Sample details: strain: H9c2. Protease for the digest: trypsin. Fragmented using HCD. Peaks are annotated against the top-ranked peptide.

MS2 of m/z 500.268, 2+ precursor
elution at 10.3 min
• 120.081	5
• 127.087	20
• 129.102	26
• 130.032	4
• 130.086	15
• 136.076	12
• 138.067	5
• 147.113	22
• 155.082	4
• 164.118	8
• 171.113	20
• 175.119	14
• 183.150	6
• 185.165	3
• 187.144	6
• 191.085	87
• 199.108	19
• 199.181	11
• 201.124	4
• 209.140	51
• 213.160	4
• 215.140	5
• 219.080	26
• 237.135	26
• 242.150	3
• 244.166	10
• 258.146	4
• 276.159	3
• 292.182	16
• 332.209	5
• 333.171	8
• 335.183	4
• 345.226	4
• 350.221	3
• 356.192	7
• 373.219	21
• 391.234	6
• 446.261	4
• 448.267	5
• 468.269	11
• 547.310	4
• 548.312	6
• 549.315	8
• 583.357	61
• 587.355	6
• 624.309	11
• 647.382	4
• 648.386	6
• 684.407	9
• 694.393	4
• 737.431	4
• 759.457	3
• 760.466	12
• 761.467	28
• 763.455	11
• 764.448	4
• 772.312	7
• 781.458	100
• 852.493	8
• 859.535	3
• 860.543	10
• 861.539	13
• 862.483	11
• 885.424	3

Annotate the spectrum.
- 175.119: y(1) +R
- 373.219: y(3) +PT
- 583.357: y(5) +PI
- 292.182: y(5)²⁺
- 684.407: y(6) +T
- 781.458: y(7) +P
- 391.234: y(7)²⁺
- 852.493: y(8) +A
- 219.080: b(2) +M(+15.99)A
- 356.192: y(3)-NH3
- 763.455: y(7)-H2O
- 155.082: b(2)-CH4SO
- 191.085: a(2)
- 468.269: parent-CH4SO²⁺
- 171.113: int PT-CO
- 199.108: int PT

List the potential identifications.
M(+15.99)APTPIPTR
How sure: 99%